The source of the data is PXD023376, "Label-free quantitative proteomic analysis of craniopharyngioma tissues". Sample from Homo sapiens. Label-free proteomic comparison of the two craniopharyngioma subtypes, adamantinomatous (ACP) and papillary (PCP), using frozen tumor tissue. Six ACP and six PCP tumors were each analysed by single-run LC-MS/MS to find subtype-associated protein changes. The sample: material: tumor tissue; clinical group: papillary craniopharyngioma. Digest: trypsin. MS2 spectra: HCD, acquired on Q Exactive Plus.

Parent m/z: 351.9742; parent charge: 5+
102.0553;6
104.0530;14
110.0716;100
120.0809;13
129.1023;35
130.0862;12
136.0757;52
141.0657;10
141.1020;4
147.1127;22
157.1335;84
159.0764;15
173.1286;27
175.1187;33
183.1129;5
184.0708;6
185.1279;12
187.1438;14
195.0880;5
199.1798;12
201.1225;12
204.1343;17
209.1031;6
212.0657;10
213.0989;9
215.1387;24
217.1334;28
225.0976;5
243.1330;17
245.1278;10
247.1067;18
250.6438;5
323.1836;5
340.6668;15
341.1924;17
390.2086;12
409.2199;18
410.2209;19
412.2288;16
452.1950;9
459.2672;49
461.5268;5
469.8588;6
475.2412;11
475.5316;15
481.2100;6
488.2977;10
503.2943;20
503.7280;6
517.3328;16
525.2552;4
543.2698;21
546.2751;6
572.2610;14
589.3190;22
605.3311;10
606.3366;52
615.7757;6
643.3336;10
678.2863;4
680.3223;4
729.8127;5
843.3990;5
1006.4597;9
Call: ALLNNSHYYHMAHGK
P(correct): 0.99
Runners-up: nothing close
Mods: none | Theoretical neutral mass: 1754.8311 Da | Precursor mass error: +2.0 ppm | From protein: Dihydrolipoyl dehydrogenase, mitochondrial (DLD, P09622) | Position in protein: 90-104 | Taxon: Homo sapiens
Fragment ions: imm. M (104.0530) | imm. H (110.0716) | y1-H2O (129.1023) | y1-NH3 (130.0862) | imm. Y (136.0757) | y1 (147.1127) | a2 (157.1335) | b2 (185.1279) | internal-HG (195.0880) | y2 (204.1343) | internal-AH (209.1031) | internal-SH (225.0976) | y3-H2O (323.1836) | y6^2 (340.6668) | y3 (341.1924) | y4 (412.2288) | y8^2 (503.7280) | y5 (543.2698) | y9^2 (572.2610) | y10^2 (615.7757) | y6 (680.3223) | y12^2 (729.8127) | y7 (843.3990) | y8 (1006.4597)